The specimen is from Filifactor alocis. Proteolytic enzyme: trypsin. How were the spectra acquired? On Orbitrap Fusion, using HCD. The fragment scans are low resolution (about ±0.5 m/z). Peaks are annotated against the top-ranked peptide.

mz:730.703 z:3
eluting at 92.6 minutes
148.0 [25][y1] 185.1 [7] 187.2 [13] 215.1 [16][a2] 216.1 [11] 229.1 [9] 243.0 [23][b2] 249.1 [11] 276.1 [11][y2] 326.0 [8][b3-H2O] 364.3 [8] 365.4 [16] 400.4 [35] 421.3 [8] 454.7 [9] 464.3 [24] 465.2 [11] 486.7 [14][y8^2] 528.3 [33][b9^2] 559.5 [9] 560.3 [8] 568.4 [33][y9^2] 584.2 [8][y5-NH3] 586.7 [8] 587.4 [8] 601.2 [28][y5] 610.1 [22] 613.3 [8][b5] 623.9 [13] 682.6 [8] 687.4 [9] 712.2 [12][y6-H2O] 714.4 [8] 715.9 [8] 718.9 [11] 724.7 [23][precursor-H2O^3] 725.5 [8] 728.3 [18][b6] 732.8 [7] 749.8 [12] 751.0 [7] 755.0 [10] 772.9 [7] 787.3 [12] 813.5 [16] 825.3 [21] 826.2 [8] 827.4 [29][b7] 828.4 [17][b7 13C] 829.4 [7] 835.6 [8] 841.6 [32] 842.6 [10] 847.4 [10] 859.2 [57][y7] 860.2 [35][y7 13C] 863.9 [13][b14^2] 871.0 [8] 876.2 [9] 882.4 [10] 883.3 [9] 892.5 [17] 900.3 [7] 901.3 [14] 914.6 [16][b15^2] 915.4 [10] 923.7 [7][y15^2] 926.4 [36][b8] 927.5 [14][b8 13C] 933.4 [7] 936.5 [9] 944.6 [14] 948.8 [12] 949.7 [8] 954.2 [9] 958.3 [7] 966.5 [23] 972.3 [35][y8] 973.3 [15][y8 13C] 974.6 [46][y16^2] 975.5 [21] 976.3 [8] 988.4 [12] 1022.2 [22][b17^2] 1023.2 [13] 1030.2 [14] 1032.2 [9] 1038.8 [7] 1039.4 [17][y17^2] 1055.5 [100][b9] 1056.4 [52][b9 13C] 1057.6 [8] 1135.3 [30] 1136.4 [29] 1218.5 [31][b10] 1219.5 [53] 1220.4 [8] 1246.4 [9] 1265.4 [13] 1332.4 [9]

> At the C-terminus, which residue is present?
Glutamate, i.e. E.

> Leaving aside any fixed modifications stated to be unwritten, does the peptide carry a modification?
Negative.

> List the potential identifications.
LETIRDVVEYIEEHTSKE 99%

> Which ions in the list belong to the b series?
b2, b5, b6, b7, b8, b9, b10, b14, b15 and b17.